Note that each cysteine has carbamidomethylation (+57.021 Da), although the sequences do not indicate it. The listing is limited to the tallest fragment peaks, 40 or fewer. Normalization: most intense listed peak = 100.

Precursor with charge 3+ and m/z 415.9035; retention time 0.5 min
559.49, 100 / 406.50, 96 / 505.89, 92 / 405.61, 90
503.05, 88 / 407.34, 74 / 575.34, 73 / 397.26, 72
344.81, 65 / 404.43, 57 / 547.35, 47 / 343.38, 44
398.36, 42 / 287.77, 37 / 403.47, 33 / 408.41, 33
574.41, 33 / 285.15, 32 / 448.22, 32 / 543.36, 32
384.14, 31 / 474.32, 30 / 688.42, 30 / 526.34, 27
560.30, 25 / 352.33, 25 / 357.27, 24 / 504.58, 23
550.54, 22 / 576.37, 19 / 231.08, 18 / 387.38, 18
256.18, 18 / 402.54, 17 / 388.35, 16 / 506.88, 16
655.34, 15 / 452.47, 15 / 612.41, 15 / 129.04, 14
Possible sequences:
1. KLTAEEADKIK, probability 0.99
PTMs: none; Elemental formula: C54H96N14O19; Monoisotopic mass: 1244.6976 Da; Precursor error: -7.2 ppm; Cleavages seen: 5 of 10; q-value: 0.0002; Precursor neutral mass: 1244.689 Da
Assignments:
559.49, 100 y10++ / 406.50, 96 ? / 505.89, 92 ? / 405.61, 90 ?
503.05, 88 y9++ / 407.34, 74 ? / 575.34, 73 ? / 397.26, 72 ?
344.81, 65 ? / 404.43, 57 ? / 547.35, 47 ? / 343.38, 44 b3
398.36, 42 ? / 287.77, 37 y5++ / 403.47, 33 ? / 408.41, 33 ?
574.41, 33 y5 / 285.15, 32 ? / 448.22, 32 ? / 543.36, 32 b5
384.14, 31 ? / 474.32, 30 ? / 688.42, 30 ? / 526.34, 27 ?
560.30, 25 ? / 352.33, 25 y6++ / 357.27, 24 ? / 504.58, 23 ?
550.54, 22 b10++ or y10-H2O++ / 576.37, 19 ? / 231.08, 18 ? / 387.38, 18 ?
256.18, 18 ? / 402.54, 17 ? / 388.35, 16 ? / 506.88, 16 ?
655.34, 15 ? / 452.47, 15 y8++ / 612.41, 15 ? / 129.04, 14 y1-H2O

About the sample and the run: The peptides come from proteins digested with trypsin. Data acquired on LTQ Orbitrap Velos. Expect fragment mass errors of up to 0.5 m/z.